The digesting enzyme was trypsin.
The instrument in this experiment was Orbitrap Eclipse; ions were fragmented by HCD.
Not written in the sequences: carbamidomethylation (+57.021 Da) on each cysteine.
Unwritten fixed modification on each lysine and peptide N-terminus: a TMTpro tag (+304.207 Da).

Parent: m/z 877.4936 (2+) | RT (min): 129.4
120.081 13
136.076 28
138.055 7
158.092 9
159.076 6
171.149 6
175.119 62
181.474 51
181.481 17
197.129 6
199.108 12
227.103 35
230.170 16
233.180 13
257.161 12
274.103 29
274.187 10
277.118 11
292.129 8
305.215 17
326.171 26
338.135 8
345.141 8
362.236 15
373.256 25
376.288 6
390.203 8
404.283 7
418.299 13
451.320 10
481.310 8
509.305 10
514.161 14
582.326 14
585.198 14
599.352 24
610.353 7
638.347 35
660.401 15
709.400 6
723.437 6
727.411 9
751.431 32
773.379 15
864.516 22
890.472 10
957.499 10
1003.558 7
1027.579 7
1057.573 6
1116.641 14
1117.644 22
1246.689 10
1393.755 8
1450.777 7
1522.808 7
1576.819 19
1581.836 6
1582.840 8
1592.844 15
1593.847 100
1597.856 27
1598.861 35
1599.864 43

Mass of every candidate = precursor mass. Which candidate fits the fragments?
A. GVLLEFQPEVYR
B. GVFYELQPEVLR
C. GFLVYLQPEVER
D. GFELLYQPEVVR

Final answer: D, GFELLYQPEVVR.

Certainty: almost certain, 99%
Marked peaks: y1 at 175.119 | y2 at 274.187 | y3 at 373.256 | y5 at 599.352 | y6 at 727.411 | y7 at 890.472 | y8 at 1003.558 | y9 at 1116.641 | b1 at 362.236 | b2 at 509.305 | b3 at 638.347 | b4 at 751.431 | b5 at 864.516 | b6 at 1027.579 | y1-NH3 at 158.092 | y2-NH3 at 257.161 | y5-NH3 at 582.326 | y6-H2O at 709.400 | a2 at 481.310 | a3 at 610.353 | a4 at 723.437 | internal PEV at 326.171 | internal FEL at 390.203 | F immonium at 120.081 | Y immonium at 136.076 | intact tag at 305.215